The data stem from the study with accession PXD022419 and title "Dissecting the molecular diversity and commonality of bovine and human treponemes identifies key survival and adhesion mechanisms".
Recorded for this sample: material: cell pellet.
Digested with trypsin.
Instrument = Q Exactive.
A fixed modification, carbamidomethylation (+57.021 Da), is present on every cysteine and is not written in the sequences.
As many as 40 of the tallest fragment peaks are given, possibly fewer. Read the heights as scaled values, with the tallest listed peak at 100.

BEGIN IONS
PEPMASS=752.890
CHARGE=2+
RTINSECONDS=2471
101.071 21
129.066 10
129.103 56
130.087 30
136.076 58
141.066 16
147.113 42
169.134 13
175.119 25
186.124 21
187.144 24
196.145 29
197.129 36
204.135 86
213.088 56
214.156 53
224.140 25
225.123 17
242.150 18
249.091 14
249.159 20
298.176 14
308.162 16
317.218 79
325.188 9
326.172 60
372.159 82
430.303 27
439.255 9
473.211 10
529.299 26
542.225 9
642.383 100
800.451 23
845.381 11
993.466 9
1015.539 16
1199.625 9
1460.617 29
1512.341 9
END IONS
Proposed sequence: QLM[+15.9949]TSQGTPDILGK, secure
Elemental formula: C63H109N17O23S | Intensity explained: 72% | Source protein: Periplasmic binding protein domain-containing protein (HMPREF9195_00529, A0AA87NTS4) | Protein positions: 132-145 | Precursor neutral mass: 1503.765 Da | Residues the ladder does not order: Q1-L2, M3-T4, S5-Q6, G7-T8, P9-D10
Interpreted peaks: {"a1": 101.071, "y1-H2O": 129.103, "y1-NH3": 130.087, "y1": 147.113, "y2-H2O": 186.124, "y2": 204.135, "internal PD": 213.088, "a2": 214.156, "b2-H2O": 224.140, "b2-NH3": 225.123, "b2": 242.150, "internal M[+15.9949]T": 249.091, "y3": 317.218, "b3-CH4SO": 325.188, "internal PDI": 326.172, "b3-NH3": 372.159, "y4": 430.303, "internal PDIL": 439.255, "b4-NH3": 473.211, "y6": 642.383, "y8": 800.451, "b8-H2O": 845.381, "y10": 1015.539, "y12-CH4SO": 1199.625}